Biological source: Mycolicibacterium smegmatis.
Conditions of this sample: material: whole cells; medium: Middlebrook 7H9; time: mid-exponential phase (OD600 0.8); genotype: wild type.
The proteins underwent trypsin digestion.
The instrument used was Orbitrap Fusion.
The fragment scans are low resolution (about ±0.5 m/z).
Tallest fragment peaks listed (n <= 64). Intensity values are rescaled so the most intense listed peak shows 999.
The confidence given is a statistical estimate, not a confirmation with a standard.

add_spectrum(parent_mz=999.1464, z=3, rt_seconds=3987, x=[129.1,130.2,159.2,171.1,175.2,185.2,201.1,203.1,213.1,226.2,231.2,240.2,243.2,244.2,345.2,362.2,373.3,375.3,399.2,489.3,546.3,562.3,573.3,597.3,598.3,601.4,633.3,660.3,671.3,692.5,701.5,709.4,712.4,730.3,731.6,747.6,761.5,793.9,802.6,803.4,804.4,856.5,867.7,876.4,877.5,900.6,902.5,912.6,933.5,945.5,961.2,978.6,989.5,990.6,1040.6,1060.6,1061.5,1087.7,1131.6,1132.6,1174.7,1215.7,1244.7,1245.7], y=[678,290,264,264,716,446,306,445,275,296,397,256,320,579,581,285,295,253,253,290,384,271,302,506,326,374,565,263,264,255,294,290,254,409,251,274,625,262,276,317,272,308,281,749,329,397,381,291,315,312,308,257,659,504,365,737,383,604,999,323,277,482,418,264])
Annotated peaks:
y2+ 244.2
y5+ 489.3
y6+ 546.3
y7+ 633.3
y8+ 761.5
y9+ 876.4
y10+ 989.5
y11+ 1060.6
y12+ 1131.6
y13+ 1244.7
b2+ 231.2
b5+ 601.4
b10+ 1174.7
y1-H2O+ 129.1
y2-H2O+ 226.2
b2-H2O+ 213.1
b6-NH3+ 712.4
b15-H2O++ 793.9
b16-H2O++ 867.7
a2+ 203.1
b3+ or y3+ 345.2
y9+ 13C 877.5
y10+ 13C 990.6
y11+ 13C 1061.5
y12+ 13C 1132.6
y13+ 13C 1245.7
Candidate: MVNQQQADKMTSGQGFIAALDQSGGSTPK [0.99]
Mods: none; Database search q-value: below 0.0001; Species: Mycolicibacterium smegmatis; Measured neutral mass: 2994.417 Da; Residues the ladder does not order: M1-V2, N3-Q5, Q6-M10, T11-F16, G25-T27, P28-K29